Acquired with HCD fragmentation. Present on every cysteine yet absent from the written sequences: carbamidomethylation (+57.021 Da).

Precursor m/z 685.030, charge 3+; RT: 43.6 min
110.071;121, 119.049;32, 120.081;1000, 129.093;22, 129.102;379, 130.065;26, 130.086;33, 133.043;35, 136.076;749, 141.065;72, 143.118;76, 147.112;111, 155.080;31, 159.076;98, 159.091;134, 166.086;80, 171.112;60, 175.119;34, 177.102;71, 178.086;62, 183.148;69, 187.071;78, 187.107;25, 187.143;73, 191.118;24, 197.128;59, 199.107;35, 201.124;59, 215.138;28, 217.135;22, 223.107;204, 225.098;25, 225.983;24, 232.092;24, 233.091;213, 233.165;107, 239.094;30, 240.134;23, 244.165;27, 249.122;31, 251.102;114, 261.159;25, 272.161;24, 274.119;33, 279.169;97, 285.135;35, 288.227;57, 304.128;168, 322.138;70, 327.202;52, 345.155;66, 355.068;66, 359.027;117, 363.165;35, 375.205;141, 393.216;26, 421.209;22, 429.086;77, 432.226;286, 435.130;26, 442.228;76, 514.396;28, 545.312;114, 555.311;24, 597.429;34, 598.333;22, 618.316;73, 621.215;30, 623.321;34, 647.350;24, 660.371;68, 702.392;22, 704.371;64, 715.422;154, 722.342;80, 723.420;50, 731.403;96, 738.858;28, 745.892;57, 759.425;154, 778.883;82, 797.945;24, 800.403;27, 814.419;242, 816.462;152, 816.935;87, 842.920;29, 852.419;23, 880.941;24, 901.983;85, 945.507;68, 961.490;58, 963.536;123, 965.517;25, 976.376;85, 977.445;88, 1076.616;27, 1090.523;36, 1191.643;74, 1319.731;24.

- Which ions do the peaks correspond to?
  120.081	imm. F
136.076	imm. Y
129.102	y1-H2O
432.226	y4
233.091	b2-H2O
223.107	a2
304.128	b3-H2O
759.425	y14 2+
715.422	y7
816.462	y8
375.205	y3
963.536	y9
251.102	b2
545.312	y5
147.112	y1
233.165	int(IF-CO)
159.076	int(SA)
977.445	b9
816.935	y15 2+
901.983	y17 2+
143.118	int(AV-CO)
442.228	int(DPTK)
1191.643	y11
141.065	int(SA-H2O)
322.138	b3
945.507	y18 2+
660.371	y12 2+
171.112	int(AV)
745.892	b14-H2O 2+
327.202	int(PTK)
1090.523	b10
199.107	int(PT)
130.086	y1-NH3
155.080	int(GP)
249.122	int(FT)
1076.616	y10
261.159	int(IF)
555.311	int(PTKDI)
272.161	int(TGL)
1319.731	y12
421.209	b4
702.392	y13-NH3 2+

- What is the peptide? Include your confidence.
  YSAVDPTKDIFTGLIGPMK (confident)

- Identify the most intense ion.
  Ion imm. F is the peak at m/z 120.081: the immonium ion of phenylalanine.

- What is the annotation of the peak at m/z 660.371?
  The ion at m/z 660.371 is y12 2+, corresponding to the last 12 residues (KDIFTGLIGPMK), charge 2+.